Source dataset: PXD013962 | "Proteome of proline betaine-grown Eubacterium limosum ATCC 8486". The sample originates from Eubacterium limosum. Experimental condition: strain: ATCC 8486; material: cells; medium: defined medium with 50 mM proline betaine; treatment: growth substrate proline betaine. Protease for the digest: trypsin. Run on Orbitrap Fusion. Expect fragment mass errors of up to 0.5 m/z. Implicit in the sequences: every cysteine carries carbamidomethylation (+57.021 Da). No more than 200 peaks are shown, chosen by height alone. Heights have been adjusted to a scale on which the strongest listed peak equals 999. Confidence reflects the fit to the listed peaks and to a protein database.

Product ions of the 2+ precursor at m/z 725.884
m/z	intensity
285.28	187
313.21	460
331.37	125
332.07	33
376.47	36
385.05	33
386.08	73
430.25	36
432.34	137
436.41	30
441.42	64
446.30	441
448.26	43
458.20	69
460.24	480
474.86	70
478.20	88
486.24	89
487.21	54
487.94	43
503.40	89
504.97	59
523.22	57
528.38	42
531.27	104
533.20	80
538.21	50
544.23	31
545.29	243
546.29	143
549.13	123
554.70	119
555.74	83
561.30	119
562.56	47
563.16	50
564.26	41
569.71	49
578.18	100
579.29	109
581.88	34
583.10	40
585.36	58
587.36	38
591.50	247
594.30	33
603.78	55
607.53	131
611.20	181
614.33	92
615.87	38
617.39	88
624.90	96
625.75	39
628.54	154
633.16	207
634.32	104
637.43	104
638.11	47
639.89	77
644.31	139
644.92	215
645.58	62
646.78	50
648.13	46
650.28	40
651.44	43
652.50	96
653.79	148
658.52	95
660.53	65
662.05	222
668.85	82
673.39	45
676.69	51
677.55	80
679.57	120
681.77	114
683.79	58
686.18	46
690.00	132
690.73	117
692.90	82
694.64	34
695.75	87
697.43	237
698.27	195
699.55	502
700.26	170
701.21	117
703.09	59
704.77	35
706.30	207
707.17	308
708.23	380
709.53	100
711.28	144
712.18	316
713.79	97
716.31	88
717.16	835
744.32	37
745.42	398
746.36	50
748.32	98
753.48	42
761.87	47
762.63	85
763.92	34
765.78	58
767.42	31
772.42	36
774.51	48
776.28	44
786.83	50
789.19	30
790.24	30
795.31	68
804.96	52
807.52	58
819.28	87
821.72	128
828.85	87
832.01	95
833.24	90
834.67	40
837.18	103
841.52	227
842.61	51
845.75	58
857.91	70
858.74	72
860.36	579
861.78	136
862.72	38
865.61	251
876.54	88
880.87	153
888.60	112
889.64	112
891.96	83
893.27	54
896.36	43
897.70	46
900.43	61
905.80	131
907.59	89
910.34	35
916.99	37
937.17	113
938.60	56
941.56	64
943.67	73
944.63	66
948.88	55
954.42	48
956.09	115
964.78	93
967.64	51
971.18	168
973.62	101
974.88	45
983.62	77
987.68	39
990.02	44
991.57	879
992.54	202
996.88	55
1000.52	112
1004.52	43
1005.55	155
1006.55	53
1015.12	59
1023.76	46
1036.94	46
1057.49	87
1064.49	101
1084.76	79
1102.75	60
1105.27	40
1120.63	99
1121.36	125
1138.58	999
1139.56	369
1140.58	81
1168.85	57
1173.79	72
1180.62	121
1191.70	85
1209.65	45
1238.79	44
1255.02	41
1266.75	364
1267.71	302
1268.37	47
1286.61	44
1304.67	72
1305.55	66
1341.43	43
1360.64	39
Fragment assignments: y3 (331.37) | y4 (446.30) | y5 (545.29) | y6 (644.31) | y7 (745.42) | y8 (860.36) | y9 (991.57) | y10 (1138.58) | y11 (1209.65) | y12 (1266.75) | b4 (313.21) | b5 (460.24) | b7 (706.30) | b10 (1005.55) | b11 (1120.63) | b13 (1304.67) | b13-H2O (1286.61) | a4 (285.28) | a5 (432.34) | parent-H2O 2+ (717.16) | y7 M+1 (746.36) | y9 M+1 (992.54) | b10 M+1 (1006.55) | y10 M+1 (1139.56) | y12 M+1 (1267.71) | b13 M+1 (1305.55)
Candidate sequences:
1) ALGAFMDTVVDALK, secure, 99%
Modifications: none
Formula: C65H107N15O20S
Theoretical neutral mass: 1449.7538 Da
Protein: HU family DNA-binding protein (B2M23_07500, A0AAC9W269)
Protein positions: 24-37
Organism: Eubacterium limosum
Measured neutral mass: 1449.753 Da